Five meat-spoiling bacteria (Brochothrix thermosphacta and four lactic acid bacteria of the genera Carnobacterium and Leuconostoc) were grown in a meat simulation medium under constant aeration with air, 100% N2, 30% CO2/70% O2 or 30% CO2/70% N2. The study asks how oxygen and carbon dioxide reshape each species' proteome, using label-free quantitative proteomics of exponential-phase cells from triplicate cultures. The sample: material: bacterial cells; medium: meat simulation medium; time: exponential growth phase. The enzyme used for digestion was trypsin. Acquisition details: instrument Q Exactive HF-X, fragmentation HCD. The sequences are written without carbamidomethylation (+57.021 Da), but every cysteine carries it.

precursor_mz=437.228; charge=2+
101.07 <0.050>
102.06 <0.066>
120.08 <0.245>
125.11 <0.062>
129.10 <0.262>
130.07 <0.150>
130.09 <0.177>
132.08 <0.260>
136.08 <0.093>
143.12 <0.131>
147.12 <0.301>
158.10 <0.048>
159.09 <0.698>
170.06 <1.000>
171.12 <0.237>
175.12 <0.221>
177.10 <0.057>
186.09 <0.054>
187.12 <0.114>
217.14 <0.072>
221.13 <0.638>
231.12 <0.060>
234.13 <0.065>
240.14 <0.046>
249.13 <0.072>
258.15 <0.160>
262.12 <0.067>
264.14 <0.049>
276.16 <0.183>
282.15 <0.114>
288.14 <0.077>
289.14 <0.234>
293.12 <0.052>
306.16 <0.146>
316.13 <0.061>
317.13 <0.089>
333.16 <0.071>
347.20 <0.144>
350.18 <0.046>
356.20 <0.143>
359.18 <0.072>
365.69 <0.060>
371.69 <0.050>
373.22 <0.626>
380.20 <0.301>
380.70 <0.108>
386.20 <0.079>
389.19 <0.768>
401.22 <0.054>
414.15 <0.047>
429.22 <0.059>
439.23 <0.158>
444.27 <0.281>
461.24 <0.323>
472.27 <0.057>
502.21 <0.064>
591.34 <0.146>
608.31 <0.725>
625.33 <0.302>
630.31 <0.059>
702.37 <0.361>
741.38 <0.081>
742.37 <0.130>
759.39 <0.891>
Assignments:
- y1, 147.12
- y2, 276.16
- y3, 439.23
- y5, 625.33
- b2, 249.13
- y1-H2O, 129.10
- y1-NH3, 130.09
- y2-H2O, 258.15
- b2-H2O, 231.12
- a2, 221.13
- imm(E), 102.06
- imm(F), 120.08
- imm(Y), 136.08
Peptide call: TFSVYEK 98%
Modifications: none
Elemental formula: C41H60N8O13
Matched intensity: 22%
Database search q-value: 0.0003
From protein: 3-dehydroquinate synthase (aroB, A0A1D2LLQ3)
Residues: 79-85